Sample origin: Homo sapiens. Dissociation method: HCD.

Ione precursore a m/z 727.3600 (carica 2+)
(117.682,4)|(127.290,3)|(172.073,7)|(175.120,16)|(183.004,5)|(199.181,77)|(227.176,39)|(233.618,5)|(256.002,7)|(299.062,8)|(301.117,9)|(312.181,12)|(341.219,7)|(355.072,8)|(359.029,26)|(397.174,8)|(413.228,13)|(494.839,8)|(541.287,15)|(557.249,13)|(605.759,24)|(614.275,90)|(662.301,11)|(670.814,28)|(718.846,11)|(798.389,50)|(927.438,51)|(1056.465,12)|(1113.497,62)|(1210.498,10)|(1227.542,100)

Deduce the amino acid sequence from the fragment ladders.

Taking the precursor at m/z 727.3600 with its charge of 2+, we get a neutral mass of 1452.705 Da.

y-ion series, C-terminus onward, starting at 19.018 (water plus a proton):
y1 175.120: +156.102 = R
y2 312.181: +137.061 = H
y3 413.228: +101.047 = T
y4 541.287: +128.059 = Q
y6 798.389: +257.102 = possibly A + W, or C(+57.02) + P, or E + Q (order not shown)
y7 927.438: +129.049 = E
y8 1056.465: +129.027 = E
y9 1113.497: +57.032 = G
y10 1227.542: +114.045 = N
MH+ - last y ion: 226.17 = possibly L/I + L/I

From a start of one proton (1.007), the b ions read from the N-terminal end:
b2 227.176: +226.169 = possibly L/I + L/I
b3 341.219: +114.043 = N

Partial sequence: [226.169 Da]NGEE[257.102 Da]QTHR.

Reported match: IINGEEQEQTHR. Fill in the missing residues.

226.169: II, 226.168 by calculation
257.102: QE, 257.101 by calculation
The whole peptide comes to 1452.696 Da, against 1452.705 measured.

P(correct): 0.99
Ion assignments: 175.120 [y1 +R] | 312.181 [y2 +H] | 413.228 [y3 +T] | 541.287 [y4 +Q] | 798.389 [y6 +QE] | 927.438 [y7 +E] | 1056.465 [y8 +E] | 1113.497 [y9 +G] | 557.249 [y9²⁺] | 1227.542 [y10 +N] | 614.275 [y10²⁺] | 670.814 [y11²⁺ +I] | 227.176 [b2 +II] | 341.219 [b3 +N] | 605.759 [y10-NH3²⁺] | 662.301 [y11-NH3²⁺] | 199.181 [a2] | 718.846 [p-NH3²⁺] | 172.073 [internal NG] | 301.117 [internal NGE]